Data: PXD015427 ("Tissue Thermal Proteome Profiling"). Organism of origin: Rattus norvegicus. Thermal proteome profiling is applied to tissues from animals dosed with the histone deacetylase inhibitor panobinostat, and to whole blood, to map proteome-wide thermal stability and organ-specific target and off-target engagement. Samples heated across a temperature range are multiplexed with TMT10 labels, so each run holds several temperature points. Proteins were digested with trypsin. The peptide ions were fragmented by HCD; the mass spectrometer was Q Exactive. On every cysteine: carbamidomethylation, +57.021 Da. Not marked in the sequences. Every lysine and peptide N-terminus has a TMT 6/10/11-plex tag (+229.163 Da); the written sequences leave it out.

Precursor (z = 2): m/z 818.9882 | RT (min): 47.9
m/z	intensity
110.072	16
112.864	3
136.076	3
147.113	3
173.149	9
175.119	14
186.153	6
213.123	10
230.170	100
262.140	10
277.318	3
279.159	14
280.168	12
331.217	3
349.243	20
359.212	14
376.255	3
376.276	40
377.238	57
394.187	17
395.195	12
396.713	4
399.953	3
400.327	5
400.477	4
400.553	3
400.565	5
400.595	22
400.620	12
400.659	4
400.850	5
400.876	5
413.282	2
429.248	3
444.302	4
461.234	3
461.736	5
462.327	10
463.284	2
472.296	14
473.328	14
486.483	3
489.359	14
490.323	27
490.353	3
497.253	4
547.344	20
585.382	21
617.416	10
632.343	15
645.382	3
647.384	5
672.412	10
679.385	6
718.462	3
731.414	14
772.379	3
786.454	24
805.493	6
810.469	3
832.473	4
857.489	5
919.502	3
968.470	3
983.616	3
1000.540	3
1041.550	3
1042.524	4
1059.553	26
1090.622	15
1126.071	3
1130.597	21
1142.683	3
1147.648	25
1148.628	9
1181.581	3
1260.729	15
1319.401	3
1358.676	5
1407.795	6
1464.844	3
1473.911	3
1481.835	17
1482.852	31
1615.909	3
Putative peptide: FLGPSTSTQIK (0.99)
Monoisotopic mass: 1635.9602 Da
Bond coverage: 8 of 10
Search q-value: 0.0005
Taxon: Rattus norvegicus
Measured neutral mass: 1635.962 Da
Order not shown by the fragments: P4-T6
Interpreted peaks:
230.170	intact tag
377.238	b1
376.276	y1
490.323	b2
1147.648	y9
1130.597	b9-H2O
349.243	a1
547.344	b3
1260.729	y10
1090.622	y8
489.359	y2
462.327	a2
617.416	y3
1148.628	b9
805.493	y5
832.473	b6
718.462	y4
810.469	parent-NH3²⁺
919.502	b7